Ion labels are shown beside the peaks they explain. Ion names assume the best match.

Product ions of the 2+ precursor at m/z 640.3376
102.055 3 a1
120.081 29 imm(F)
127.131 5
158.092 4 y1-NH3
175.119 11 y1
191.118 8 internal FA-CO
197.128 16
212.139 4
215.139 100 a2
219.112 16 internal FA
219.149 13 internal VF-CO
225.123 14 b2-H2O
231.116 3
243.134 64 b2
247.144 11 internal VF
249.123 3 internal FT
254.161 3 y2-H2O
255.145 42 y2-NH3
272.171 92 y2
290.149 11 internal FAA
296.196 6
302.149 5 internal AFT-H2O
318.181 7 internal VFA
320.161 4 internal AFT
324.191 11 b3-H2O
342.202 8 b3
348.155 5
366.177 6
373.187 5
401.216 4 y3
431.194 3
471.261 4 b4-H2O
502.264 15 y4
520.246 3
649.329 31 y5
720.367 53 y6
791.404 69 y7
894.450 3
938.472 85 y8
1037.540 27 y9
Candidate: ELVFAAFTEPR (0.99)
Elemental formula: C60H90N14O17 | Theoretical neutral mass: 1278.6608 Da | Matched intensity: 93% | Bonds covered: 9 of 10 | Source protein: SRPBCC domain-containing protein (KCV87_25035, A0AA45L3E4) | Protein positions: 52-62 | Protein's organism: Actinosynnema pretiosum | Observed mass: 1278.661 Da | Order taken from the database: E1-L2

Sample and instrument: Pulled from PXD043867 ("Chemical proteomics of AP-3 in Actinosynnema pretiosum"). The biological material was derived from Actinosynnema pretiosum. The sample: strain: ATCC 31280; material: mycelium cell lysate; genotype: wild type; extract: photoaffinity probe pull-down, streptavidin enrichment; tmt mix: dead-YNE control probe (126) and QG-YNE AP-3 probe (127). Digestion: trypsin. Instrument = Orbitrap Fusion Lumos; fragmentation = HCD.